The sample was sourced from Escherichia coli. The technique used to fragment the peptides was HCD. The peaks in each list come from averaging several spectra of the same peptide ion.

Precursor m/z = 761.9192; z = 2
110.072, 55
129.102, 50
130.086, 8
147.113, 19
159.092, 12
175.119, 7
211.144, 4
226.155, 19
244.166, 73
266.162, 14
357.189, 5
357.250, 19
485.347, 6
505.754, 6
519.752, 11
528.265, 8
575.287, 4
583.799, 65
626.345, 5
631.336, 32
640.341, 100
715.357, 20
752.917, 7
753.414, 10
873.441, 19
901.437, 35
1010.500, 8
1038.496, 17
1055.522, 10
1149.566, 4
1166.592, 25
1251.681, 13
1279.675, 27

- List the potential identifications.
  RAENMLWHKLPK
Chance of being right: 99%

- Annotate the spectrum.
  640.341 is b10++, 244.166 is y2, 583.799 is b9++, 110.072 is immonium H, 129.102 is y1-H2O, 901.437 is b7, 631.336 is b10-H2O++, 1279.675 is b10, 1166.592 is b9, 715.357 is b6, 147.113 is y1, 357.250 is y3, 873.441 is a7, 226.155 is y2-H2O, 1038.496 is b8, 266.162 is internal HK, 1251.681 is a10, 159.092 is immonium W, 519.752 is b8++, 753.414 is precursor-NH3++, 1010.500 is a8, 130.086 is y1-NH3, 752.917 is precursor-H2O++, 485.347 is y4, 357.189 is b3, 1149.566 is b9-NH3, 575.287 is b9-NH3++, 211.144 is internal LP

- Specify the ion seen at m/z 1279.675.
  The signal at m/z 1279.675 corresponds to b10, namely the first 10 residues (RAENMLWHKL), charge 1+.

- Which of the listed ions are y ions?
  y1, y2, y3 and y4.

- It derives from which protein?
  Bifunctional aldehyde-alcohol dehydrogenase AdhE (adhE, P0A9Q7), residues 447 to 458.